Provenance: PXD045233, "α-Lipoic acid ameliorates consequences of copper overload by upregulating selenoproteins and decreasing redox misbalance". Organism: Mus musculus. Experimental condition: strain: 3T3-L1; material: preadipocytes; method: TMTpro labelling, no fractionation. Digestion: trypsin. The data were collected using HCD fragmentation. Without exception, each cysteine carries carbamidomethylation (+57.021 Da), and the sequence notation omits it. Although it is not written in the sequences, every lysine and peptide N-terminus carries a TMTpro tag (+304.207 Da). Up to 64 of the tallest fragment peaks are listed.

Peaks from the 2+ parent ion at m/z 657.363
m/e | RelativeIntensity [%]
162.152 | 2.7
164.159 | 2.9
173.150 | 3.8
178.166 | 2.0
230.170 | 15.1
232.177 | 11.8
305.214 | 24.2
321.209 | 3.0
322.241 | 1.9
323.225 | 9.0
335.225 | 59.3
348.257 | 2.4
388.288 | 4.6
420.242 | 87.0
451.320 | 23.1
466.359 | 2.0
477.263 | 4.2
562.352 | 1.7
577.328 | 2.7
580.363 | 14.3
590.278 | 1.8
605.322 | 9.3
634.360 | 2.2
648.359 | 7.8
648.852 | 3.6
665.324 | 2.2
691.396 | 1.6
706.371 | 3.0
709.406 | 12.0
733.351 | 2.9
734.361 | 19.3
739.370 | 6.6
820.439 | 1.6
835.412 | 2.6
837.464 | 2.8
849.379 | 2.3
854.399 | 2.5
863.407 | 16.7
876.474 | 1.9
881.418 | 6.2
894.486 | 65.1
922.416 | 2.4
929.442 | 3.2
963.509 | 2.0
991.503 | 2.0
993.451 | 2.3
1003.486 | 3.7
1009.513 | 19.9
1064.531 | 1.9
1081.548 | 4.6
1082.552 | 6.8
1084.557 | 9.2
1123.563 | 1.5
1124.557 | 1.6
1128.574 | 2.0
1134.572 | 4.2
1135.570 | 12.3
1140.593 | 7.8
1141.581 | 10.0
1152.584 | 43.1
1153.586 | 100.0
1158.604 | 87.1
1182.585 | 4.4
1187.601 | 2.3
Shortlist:
1) DGEAGEK (more likely than not)
Neutral mass: 1312.711 Da
Matched peaks:
- 305.214: whole tag
- 420.242: b1
- 451.320: y1
- 477.263: b2
- 562.352: y2-H2O
- 580.363: y2
- 648.359: precursor-H2O++
- 648.852: precursor-NH3++
- 691.396: y4-NH3
- 706.371: a5
- 734.361: b5
- 820.439: y5-NH3
- 835.412: a6
- 837.464: y5
- 863.407: b6
- 876.474: y6-H2O
- 894.486: y6